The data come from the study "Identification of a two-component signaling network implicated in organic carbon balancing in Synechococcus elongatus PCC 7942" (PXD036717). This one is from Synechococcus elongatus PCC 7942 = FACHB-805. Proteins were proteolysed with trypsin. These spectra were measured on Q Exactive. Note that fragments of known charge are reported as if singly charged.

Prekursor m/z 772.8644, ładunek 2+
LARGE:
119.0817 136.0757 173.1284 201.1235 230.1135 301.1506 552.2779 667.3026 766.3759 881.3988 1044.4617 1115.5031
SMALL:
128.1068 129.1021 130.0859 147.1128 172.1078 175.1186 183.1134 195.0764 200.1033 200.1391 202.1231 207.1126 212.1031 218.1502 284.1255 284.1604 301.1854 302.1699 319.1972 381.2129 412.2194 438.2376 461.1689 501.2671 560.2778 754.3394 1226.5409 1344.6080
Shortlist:
1. SITQAYDVDGGGYAK, probability 0.99
PTMs: none; Error: -0.8 ppm; Source protein: thioredoxin-dependent peroxiredoxin (Synpcc7942_2180, Q31L59); Location: 97-111; Protein's organism: Synechococcus elongatus
Fragment annotation:
y1-H2O 129.1021
y1-NH3 130.0859
imm Y 136.0757
y1 147.1128
internal-QA-CO 172.1078
a2 173.1284
b2-H2O 183.1134
internal-QA 200.1033
y2-H2O 200.1391
b2 201.1235
internal-TQ-H2O 212.1031
y2 218.1502
internal-TQ 230.1135
b3-H2O 284.1604
internal-TQA 301.1506
b3 302.1699
y3 381.2129
b4-H2O 412.2194
y4 438.2376
b5 501.2671
y6 552.2779
y7 667.3026
y8 766.3759
y9 881.3988
y10 1044.4617
y11 1115.5031
y12-NH3 1226.5409
y13 1344.6080